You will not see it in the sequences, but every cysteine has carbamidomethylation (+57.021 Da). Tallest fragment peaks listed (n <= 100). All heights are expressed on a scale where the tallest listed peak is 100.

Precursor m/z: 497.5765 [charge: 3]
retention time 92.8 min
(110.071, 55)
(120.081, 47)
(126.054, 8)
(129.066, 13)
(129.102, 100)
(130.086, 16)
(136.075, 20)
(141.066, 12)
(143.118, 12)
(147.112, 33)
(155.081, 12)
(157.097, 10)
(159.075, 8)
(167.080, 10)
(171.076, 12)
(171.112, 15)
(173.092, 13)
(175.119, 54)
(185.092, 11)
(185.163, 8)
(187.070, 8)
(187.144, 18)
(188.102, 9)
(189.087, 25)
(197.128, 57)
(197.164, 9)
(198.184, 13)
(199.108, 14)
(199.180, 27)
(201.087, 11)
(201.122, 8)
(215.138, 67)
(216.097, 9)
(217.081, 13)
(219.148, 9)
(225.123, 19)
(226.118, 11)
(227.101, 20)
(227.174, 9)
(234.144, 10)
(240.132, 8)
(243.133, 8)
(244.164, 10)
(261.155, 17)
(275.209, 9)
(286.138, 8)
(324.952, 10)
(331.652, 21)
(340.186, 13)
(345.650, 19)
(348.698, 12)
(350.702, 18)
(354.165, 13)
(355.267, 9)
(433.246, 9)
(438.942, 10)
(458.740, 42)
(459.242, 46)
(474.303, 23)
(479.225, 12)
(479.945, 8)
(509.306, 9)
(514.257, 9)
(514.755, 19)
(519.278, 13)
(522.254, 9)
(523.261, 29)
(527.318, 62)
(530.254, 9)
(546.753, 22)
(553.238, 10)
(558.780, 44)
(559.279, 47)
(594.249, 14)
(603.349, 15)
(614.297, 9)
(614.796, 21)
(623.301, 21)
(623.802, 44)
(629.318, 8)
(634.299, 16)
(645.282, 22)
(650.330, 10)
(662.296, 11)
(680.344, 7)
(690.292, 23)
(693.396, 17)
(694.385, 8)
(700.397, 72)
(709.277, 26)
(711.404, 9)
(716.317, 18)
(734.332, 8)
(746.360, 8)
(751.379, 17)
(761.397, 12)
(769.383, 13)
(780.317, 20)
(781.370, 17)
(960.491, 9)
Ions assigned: 129.10 (y1-H2O), 130.09 (y1-NH3), 147.11 (y1), 261.16 (y2), 355.27 (b3), 479.23 (y4), 509.31 (b5-H2O), 527.32 (b5), 530.25 (y5-CH4SO), 594.25 (y5), 645.28 (y6-CH4SO), 693.40 (b7-H2O), 694.39 (b7-NH3), 709.28 (y6), 711.40 (b7), 716.32 (y7-CH4SO), 780.32 (y7)
Sequence: KILGDPSADDM[Oxidation]ANK
Conf.: 0.90
Close rivals: none
PTMs: oxidation on M11; Molecular formula: C61H103N17O24S; Monoisotopic mass: 1489.7083 Da; Mass error: -0.4 ppm; Share of listed intensity explained: 21%; Cleavages seen: 8 of 13; Protein: Fast skeletal muscle myosin light polypeptide 3 (mylz3, Q9I8U7); Position in protein: 51-64; Organism: Danio rerio; Observed mass: 1489.708 Da; Order taken from the database: K1-L3, G4-D5, P6-S7, M11-A12

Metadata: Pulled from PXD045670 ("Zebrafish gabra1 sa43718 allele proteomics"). Sample: Danio rerio. The digestion used trypsin. The mass spectrometer was Q Exactive.